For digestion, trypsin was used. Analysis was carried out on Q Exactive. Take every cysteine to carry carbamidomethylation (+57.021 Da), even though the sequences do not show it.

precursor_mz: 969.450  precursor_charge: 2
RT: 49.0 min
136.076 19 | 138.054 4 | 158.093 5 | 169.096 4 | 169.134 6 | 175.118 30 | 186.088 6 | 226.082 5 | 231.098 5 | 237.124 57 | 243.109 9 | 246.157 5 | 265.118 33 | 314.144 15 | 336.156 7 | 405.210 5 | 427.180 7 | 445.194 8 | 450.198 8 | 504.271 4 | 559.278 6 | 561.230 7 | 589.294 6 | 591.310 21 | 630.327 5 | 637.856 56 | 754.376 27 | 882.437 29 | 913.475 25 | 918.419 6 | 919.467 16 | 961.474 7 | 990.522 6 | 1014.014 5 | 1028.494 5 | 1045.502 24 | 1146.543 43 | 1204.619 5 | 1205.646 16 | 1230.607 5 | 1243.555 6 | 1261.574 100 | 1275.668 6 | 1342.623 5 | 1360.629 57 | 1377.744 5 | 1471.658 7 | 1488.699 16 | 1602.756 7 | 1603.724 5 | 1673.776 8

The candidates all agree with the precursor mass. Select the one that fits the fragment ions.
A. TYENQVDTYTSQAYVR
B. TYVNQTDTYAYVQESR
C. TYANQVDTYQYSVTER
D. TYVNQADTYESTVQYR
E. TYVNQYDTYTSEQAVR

Option C.

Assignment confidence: almost certain, 99%
Assigned peaks: {"imm Y": 136.076, "y1-NH3": 158.093, "y1": 175.118, "int AN": 186.088, "int TE": 231.098, "a2": 237.124, "int NQ": 243.109, "b2": 265.118, "int ANQ": 314.144, "b3": 336.156, "y3": 405.210, "b4": 450.198, "y4": 504.271, "b5-NH3": 561.230, "y5": 591.310, "y6": 754.376, "y7": 882.437, "y8": 1045.502, "y9": 1146.543, "y10-H2O": 1243.555, "y10": 1261.574, "y11-H2O": 1342.623, "y11": 1360.629, "y12-NH3": 1471.658, "y12": 1488.699, "y13": 1602.756, "y14": 1673.776}